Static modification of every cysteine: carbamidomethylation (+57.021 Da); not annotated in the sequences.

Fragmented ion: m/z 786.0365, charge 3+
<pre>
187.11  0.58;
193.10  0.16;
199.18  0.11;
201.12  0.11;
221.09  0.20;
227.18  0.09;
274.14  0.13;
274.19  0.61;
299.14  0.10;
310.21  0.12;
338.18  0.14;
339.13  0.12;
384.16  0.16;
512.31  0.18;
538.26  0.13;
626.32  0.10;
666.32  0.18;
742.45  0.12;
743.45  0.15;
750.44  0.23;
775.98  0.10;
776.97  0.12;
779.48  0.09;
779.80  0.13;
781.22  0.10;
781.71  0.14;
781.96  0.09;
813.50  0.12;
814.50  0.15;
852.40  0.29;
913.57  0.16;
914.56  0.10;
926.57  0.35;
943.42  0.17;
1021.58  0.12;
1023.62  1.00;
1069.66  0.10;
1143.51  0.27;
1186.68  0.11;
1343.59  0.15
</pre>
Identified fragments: 338.18 y2, 538.26 y4, 666.32 y5, 852.40 y6
Candidate: TSAEALQQAIDDNFWQAEYR
Match confidence: 0.90
Modified residues: none | Elemental formula: C103H150N28O36 | Calculated monoisotopic mass: 2355.0768 Da | Mass error: +4.6 ppm | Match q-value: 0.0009 | Measured neutral mass: 2355.088 Da | Order not fixed by the main ion series: T1-F14, A17-E18, Y19-R20
Probably mixed in: GYYYPPTLLLDVR, 2+, precursor 785.42. Ions: 221.09 b2, 274.19 y2, 384.16 b3, 926.57 y8, 1023.62 y9, 1186.68 y10

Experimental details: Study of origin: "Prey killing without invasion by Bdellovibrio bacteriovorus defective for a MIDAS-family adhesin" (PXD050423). Experimental condition: organism: Escherichia coli prey with Bdellovibrio bacteriovorus predator; strain: B. bacteriovorus HD100 Δbd0875 on E. coli S17-1; material: empty bdelloplasts enriched by Percoll gradient; genotype: predator deletion of bd0875 (MIDAS adhesin). The proteins had been digested by trypsin. For these measurements the instrument was Q Exactive and fragmentation was done by HCD.